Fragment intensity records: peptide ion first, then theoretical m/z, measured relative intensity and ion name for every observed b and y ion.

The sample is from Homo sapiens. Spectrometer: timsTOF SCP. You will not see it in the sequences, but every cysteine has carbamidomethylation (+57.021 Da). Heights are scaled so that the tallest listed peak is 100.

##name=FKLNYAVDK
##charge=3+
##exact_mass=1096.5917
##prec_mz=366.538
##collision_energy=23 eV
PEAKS
#1 262.140:52 y2
#2 432.245:51 y4
#3 475.769:100 y8(2+)
#4 503.298:41 b4
#5 595.309:42 y5
//

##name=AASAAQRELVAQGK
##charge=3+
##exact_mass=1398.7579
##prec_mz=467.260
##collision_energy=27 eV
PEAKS
#1 204.134:29 y2
#2 230.114:25 b3
#3 332.193:63 y3
#4 372.188:20 b5
#5 403.230:30 y4
#6 450.767:29 y8(2+)
#7 502.298:37 y5
#8 514.796:31 y9(2+)
#9 550.315:37 y10(2+)
#10 585.833:56 y11(2+)
#11 615.382:20 y6
#12 627.333:40 b13(2+)
#13 629.349:100 y12(2+)
#14 656.347:14 b7
#15 664.868:78 y13(2+)
#16 898.474:17 b9
#17 1028.585:15 y9
//

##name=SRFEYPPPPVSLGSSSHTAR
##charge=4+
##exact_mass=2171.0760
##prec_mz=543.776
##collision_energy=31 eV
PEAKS
#1 347.204:29 y3
#2 501.752:100 y10(2+)
#3 520.251:40 b4
#4 599.812:36 y12(2+)
#5 648.339:43 y13(2+)
#6 658.327:25 y6
#7 683.315:40 b5
#8 802.380:25 y8
#9 1002.496:17 y10
//

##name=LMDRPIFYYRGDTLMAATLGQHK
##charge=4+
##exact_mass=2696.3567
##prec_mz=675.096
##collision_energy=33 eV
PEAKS
#1 469.252:64 y4
#2 683.383:63 y6
#3 726.397:82 b6
#4 754.421:44 y7
#5 814.898:82 b13(2+)
#6 825.458:100 y8
#7 871.440:70 b14(2+)
#8 936.960:92 b15(2+)
#9 956.498:62 y9
#10 1007.997:91 b17(2+)
#11 1058.521:70 b18(2+)
//

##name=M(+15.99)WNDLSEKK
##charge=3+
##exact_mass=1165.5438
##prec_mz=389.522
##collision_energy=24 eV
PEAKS
#1 334.122:86 b2
#2 404.250:100 y3
#3 448.165:68 b3
#4 491.282:78 y4
#5 563.192:79 b4
#6 604.366:94 y5
#7 719.393:60 y6
#8 833.436:63 y7
//

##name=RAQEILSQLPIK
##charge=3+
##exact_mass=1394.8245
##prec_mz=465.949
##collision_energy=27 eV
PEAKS
#1 228.146:33 b2
#2 299.669:38 b5(2+)
#3 356.204:37 b3
#4 356.211:32 b6(2+)
#5 357.250:54 y3
#6 470.334:30 y4
#7 485.247:100 b4
#8 598.331:59 b5
#9 598.392:14 y5
#10 685.424:35 y6
#11 711.415:25 b6
#12 798.447:22 b7
#13 798.508:57 y7
#14 1039.589:29 b9
#15 1040.635:25 y9
//

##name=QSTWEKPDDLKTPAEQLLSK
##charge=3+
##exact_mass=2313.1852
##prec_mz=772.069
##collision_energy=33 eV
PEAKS
#1 460.313:51 y4
#2 493.779:44 y9(2+)
#3 557.827:8 y10(2+)
#4 632.267:42 b5
#5 664.828:39 b11(2+)
#6 671.882:70 y12(2+)
#7 715.352:60 b12(2+)
#8 717.414:48 y6
#9 777.922:15 y14(2+)
#10 841.970:99 y15(2+)
#11 885.504:43 y8
#12 927.947:65 b16(2+)
#13 986.552:7 y9
#14 1087.469:33 b9
#15 1093.571:100 y19(2+)
#16 1597.786:6 b14
//

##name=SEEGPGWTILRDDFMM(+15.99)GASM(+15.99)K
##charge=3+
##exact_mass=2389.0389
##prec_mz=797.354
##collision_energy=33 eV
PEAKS
#1 217.082:45 b2
#2 294.148:56 y2
#3 346.124:59 b3
#4 381.180:63 y3
#5 394.161:76 y7(2+)
#6 403.146:31 b4
#7 557.220:52 b6
#8 656.274:43 y6
#9 660.773:85 y11(2+)
#10 717.315:76 y12(2+)
#11 743.299:41 b7
#12 773.857:56 y13(2+)
#13 787.315:57 y7
#14 802.373:87 b14(2+)
#15 824.381:100 y14(2+)
#16 867.893:71 b15(2+)
#17 917.420:58 y15(2+)
#18 945.931:21 y16(2+)
#19 957.431:28 b9
#20 994.457:33 y17(2+)
#21 1005.440:51 b18(2+)
#22 1022.968:66 y18(2+)
#23 1049.410:37 y9
#24 1087.489:39 y19(2+)
//